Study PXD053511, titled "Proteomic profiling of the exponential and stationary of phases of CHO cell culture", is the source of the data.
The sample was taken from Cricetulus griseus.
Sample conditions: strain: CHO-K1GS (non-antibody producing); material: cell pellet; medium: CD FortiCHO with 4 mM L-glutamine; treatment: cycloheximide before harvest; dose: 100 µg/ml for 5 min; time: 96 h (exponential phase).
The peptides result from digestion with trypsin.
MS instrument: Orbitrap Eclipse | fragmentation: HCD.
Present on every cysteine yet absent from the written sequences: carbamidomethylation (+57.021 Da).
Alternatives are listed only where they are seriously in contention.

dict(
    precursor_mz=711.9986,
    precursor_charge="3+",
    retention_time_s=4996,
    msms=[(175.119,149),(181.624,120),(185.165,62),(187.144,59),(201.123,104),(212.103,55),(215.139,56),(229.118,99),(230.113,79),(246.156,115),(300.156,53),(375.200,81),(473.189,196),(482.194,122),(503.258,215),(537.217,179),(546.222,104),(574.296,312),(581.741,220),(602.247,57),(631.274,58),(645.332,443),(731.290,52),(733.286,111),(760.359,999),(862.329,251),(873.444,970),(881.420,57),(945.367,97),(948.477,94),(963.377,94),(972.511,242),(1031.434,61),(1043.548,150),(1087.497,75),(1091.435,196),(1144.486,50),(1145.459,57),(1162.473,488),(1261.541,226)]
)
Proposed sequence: MPPYDEETQAVIDAAQEAR
P(correct): 90%
Lower-ranked matches: PMPYDEETQAVIDAAQEAR, 10%
These differ by one swap of neighbours.
Molecular formula: C90H140N24O34S
Monoisotopic mass: 2132.9684 Da
Explained intensity: 78%
Bond coverage: 13 of 18
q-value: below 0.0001
Ion assignments for the leading candidate:
- 175.12: y1
- 201.12: int. ID-CO
- 212.10: int. TQ-H2O
- 229.12: int. ID
- 230.11: int. TQ
- 246.16: y2
- 300.16: int. IDA
- 375.20: y3
- 503.26: y4
- 574.30: y5
- 602.25: int. PPYDE
- 645.33: y6
- 731.29: int. PPYDEE
- 733.29: b6
- 760.36: y7
- 862.33: b7
- 873.44: y8
- 945.37: b8-H2O
- 963.38: b8
- 972.51: y9
- 1043.55: y10
- 1091.44: b9
- 1162.47: b10
- 1261.54: b11